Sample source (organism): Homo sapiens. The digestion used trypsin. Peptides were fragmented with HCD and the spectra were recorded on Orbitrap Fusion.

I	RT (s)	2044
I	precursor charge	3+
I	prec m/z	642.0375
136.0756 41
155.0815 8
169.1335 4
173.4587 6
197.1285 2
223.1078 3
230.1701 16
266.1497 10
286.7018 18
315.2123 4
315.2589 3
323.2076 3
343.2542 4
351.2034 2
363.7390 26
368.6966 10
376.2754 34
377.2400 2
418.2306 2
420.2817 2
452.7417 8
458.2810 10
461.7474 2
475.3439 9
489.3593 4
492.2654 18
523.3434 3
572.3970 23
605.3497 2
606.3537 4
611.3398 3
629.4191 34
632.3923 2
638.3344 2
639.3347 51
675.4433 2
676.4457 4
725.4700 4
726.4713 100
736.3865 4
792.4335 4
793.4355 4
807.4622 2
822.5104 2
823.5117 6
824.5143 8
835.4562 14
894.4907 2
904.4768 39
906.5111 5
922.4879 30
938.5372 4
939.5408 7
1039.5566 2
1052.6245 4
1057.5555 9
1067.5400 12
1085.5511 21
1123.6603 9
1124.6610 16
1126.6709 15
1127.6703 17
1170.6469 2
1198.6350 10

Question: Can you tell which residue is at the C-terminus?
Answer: Lysine (K).

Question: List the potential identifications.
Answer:
1. (tmt)-FDFPVSYLPGPVK(tmt) (secure)

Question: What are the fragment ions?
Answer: 136.0756 is immonium Y; 155.0815 is internal-PG; 169.1335 is internal-PV-CO; 197.1285 is internal-PV; 230.1701 is whole tag; 286.7018 is y3++; 315.2123 is y4++; 351.2034 is internal-PGPV; 363.7390 is y5++; 376.2754 is y1+; 377.2400 is b1+; 420.2817 is y6++; 475.3439 is y2+; 492.2654 is b2+; 572.3970 is y3+; 611.3398 is a3+; 629.4191 is y4+; 639.3347 is b3+; 726.4713 is y5+; 736.3865 is b4+; 807.4622 is a5+; 835.4562 is b5+; 894.4907 is a6+; 904.4768 is b6-H2O+; 922.4879 is b6+; 1057.5555 is a7+; 1067.5400 is b7-H2O+; 1085.5511 is b7+; 1170.6469 is a8+; 1198.6350 is b8+

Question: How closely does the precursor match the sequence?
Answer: Calculated m/z: 642.0377; error: -0.3 ppm.